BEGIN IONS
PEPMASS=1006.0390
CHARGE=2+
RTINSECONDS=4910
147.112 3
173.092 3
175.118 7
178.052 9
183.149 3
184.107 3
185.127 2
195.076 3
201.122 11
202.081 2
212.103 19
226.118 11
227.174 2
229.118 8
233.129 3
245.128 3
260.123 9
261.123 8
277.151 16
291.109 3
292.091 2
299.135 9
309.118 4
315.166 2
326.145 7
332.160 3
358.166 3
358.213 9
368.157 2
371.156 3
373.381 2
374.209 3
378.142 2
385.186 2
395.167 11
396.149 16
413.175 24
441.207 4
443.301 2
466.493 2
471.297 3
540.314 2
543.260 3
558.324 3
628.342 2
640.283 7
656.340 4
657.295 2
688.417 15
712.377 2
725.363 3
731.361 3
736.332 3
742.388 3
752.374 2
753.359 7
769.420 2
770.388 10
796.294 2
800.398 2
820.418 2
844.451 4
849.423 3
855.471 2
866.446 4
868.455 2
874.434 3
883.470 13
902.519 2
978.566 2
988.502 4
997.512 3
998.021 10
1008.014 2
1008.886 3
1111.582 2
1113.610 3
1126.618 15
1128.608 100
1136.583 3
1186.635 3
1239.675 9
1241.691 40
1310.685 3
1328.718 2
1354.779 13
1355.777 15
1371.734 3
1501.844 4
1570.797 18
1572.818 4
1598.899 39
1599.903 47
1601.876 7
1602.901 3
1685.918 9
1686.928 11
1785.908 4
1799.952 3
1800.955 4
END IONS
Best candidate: NPNSPFIIPEVDGILVMR
Assignment confidence: 99%
Formula: C91H147N23O26S; Calculated mass: 2010.0608 Da; Error: +1.3 ppm; Explained intensity: 69%; Bond coverage: 10 of 17; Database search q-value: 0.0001; From protein: Putative serine protease HhoA (hhoA, P72780); Location: 307-324; Observed mass: 2010.063 Da; Order taken from the database: N1-P2, P9-E10, V11-D12, G13-M17
What each peak is: y1 (175.118); y6 (688.417); y8 (902.519); y10 (1128.608); y11 (1241.691); y12 (1354.779); y13 (1501.844); y14 (1598.899); y15 (1685.918); y16 (1799.952); b2 (212.103); b3 (326.145); b4 (413.175); b6 (657.295); b7 (770.388); b8 (883.470); y10-NH3 (1111.582); b2-NH3 (195.076); b3-NH3 (309.118); b4-H2O (395.167); b4-NH3 (396.149); b6-NH3 (640.283); b7-H2O (752.374); b7-NH3 (753.359); b8-NH3 (866.446); a2 (184.107); a4 (385.186); a7 (742.388); a8 (855.471); parent-NH3++ (997.512); internal EV-CO (201.122); internal NS (202.081); internal II (227.174); internal EV (229.118); internal PF (245.128); internal PNS (299.135); internal SPF (332.160); internal PFI (358.213); internal PFII (471.297); internal PNSPFI (656.340); y12 iso1 (1355.777); y14 iso1 (1599.903); y15 iso1 (1686.928); y16 iso1 (1800.955)

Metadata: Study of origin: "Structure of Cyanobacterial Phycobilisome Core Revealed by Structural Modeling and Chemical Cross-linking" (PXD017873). Species of origin: Synechocystis sp. PCC 6803 substr. GT-S. The sample: treatment: BS3 chemical cross-linking. Digestion of the proteins employed trypsin. For these measurements the instrument was Q Exactive HF.